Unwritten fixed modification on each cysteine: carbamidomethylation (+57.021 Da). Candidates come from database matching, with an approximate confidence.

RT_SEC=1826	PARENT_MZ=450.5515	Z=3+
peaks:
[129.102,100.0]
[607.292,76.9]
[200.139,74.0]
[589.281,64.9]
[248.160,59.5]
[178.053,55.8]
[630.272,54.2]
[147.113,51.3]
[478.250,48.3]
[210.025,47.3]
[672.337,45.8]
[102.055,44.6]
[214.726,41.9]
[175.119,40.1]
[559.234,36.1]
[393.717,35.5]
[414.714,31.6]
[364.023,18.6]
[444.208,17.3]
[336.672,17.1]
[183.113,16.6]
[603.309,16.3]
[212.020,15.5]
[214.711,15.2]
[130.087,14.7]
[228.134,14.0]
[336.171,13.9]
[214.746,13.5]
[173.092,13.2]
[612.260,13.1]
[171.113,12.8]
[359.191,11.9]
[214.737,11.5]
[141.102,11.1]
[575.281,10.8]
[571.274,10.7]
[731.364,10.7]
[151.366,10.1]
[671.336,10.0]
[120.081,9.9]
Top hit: DKEADALETETK
Confidence in the match: firm, 99%
Modified residues: none; Elemental formula: C55H92N14O25; Intensity explained: 49%; Backbone bonds with an ion: 7 of 11; Source protein: Pleckstrin homology-like domain family B member 1 (Phldb1, Q6PDH0); Position in protein: 797-808; Taxon: Mus musculus; Precursor neutral mass: 1348.633 Da
Annotation: 102.055 is imm(E) | 129.102 is y1-H2O | 130.087 is y1-NH3 | 147.113 is y1 | 248.160 is y2 | 359.191 is y3-H2O | 444.208 is b4 | 478.250 is y4 | 559.234 is b5 | 589.281 is y5-H2O | 607.292 is y5 | 612.260 is b6-H2O | 630.272 is b6

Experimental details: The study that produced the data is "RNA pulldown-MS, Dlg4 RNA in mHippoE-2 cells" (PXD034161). Organism of origin: Mus musculus. Sample conditions: strain: mHippoE-2; material: hippocampal cell line lysate; extract: RNA pulldown, streptavidin-agarose, biotin elution. Digestion enzyme: trypsin. Instrument: Q Exactive HF.